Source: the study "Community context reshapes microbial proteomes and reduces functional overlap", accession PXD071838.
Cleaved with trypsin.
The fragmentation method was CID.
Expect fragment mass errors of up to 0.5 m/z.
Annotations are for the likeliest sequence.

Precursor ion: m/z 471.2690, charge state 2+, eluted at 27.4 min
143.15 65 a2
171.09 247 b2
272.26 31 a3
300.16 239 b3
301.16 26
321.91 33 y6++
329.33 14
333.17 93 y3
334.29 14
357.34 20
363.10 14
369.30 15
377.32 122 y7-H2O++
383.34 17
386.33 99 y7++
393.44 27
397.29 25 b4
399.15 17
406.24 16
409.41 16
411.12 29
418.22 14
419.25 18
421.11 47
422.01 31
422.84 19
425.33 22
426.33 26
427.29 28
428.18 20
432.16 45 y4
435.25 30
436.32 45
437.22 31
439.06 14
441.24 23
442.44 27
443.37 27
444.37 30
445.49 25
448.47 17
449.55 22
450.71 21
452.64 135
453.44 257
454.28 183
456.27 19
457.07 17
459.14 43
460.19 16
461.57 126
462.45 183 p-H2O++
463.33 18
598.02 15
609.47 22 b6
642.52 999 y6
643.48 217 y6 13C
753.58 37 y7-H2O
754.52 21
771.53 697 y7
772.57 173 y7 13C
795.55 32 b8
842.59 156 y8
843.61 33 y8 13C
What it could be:
1. VAEPIVGEK (high)
Formula: C42H72N10O14; Monoisotopic mass: 940.5229 Da; Precursor error: +0.5 ppm; Explained intensity: 69%; Neutral mass: 940.523 Da; Order not shown by the fragments: G7-E8